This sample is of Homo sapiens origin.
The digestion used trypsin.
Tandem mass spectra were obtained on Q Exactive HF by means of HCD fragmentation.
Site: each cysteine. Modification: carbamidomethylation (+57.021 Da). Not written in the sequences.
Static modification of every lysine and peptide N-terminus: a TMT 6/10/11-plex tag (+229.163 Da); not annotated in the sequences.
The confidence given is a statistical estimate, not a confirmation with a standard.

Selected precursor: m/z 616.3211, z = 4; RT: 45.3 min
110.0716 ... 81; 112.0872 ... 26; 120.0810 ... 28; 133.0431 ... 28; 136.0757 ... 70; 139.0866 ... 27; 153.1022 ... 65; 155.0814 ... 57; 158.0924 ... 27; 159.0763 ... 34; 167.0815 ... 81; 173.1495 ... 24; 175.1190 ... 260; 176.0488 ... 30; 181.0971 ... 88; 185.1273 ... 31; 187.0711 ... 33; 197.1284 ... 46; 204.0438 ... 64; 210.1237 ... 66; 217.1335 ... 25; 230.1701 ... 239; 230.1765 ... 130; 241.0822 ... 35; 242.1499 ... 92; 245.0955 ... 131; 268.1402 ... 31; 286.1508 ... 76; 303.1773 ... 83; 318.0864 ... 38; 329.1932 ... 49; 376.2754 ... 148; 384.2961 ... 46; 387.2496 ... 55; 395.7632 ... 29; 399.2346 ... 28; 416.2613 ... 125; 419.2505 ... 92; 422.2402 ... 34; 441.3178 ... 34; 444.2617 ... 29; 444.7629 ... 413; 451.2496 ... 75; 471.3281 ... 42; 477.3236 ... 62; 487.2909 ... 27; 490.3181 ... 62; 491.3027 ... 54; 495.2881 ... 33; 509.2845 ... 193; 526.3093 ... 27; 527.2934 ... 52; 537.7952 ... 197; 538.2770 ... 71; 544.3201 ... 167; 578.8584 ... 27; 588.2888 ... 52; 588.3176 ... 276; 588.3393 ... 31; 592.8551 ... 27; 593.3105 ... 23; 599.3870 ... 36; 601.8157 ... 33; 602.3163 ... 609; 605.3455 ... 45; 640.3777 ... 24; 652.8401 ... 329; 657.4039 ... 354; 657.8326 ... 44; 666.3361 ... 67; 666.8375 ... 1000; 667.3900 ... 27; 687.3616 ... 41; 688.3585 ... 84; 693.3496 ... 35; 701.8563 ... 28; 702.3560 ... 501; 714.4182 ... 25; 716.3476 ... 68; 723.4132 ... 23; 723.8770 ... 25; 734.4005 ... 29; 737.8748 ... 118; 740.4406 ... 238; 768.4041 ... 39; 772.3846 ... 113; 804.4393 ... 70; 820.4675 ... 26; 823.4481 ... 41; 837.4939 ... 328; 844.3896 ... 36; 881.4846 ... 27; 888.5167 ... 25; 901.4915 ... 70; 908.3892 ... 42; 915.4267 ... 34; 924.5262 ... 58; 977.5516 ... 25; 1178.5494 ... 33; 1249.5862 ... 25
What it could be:
  GKEDEGEEAASPM(+15.99)LQIQR (confidence 99%)
Elemental formula: C97[13C]8H174N26[15N]2O37S
Cleavages seen: 15 of 17
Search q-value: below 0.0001
Protein: Cytoplasmic dynein 1 heavy chain 1 (DYNC1H1, Q14204)
Residues: 2400-2417
Marked peaks:
175.1190,y1
303.1773,y2
416.2613,y3
544.3201,y4
657.4039,y5
804.4393,y6
901.4915,y7
451.2496,y7^2
387.2496,b3^2
888.5167,b4
444.7629,b4^2
509.2845,b5^2
537.7952,b6^2
602.3163,b7^2
666.8375,b8^2
702.3560,b9^2
737.8748,b10^2
158.0924,y1-NH3
286.1508,y2-NH3
399.2346,y3-NH3
526.3093,y4-H2O
527.2934,y4-NH3
640.3777,y5-NH3
740.4406,y6-CH4SO
837.4939,y7-CH4SO
419.2505,y7-CH4SO^2
924.5262,y8-CH4SO
593.3105,b7-H2O^2
657.8326,b8-H2O^2
693.3496,b9-H2O^2
772.3846,b11-H2O^2
159.0763,int AS
187.0711,int EG
242.1499,int LQ
245.0955,int PM(+15.99)
112.0872,immonium R-NH3
230.1701,whole tag